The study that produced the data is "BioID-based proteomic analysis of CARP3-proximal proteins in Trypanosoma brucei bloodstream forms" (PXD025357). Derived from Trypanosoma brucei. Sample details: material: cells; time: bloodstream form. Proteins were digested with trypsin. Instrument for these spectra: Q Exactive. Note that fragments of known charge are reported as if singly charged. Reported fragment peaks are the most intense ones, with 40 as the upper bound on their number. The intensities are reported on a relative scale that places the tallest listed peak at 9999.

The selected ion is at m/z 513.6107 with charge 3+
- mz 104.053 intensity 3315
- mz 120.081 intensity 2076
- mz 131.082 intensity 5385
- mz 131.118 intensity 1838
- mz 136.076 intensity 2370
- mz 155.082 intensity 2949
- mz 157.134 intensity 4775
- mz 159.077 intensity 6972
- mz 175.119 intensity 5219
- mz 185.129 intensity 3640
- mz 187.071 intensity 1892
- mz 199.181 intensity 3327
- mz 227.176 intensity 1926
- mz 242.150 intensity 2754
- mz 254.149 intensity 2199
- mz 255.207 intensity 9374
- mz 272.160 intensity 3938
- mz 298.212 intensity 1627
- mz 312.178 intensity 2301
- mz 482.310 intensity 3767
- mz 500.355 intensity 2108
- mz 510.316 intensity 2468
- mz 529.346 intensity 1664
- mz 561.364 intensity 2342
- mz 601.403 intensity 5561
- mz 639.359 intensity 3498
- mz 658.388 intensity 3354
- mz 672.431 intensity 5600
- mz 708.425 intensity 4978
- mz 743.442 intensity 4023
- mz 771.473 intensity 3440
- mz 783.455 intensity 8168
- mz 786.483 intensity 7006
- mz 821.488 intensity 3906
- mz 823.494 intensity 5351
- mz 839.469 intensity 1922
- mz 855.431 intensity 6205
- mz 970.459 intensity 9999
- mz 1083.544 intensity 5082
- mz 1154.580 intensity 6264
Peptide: SALLALDSEEVVHR - almost certain, 99%
Monoisotopic mass: 1537.8100 Da; Precursor error: +0.2 ppm; Matched intensity: 37%; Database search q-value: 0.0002; From protein: Uncharacterized protein (Tb03.28C22.990, Q57W98); Position in protein: 36-49; Species: Trypanosoma brucei; Measured neutral mass: 1537.810 Da
What each peak is: 131.082: a2 | 159.077: b2 | 175.119: y1 | 254.149: b3-H2O | 272.160: b3 | 298.212: int(ALL) | 312.178: y2 | 510.316: y4 | 639.359: y5 | 855.431: y7 | 970.459: y8 | 1083.544: y9 | 1154.580: y10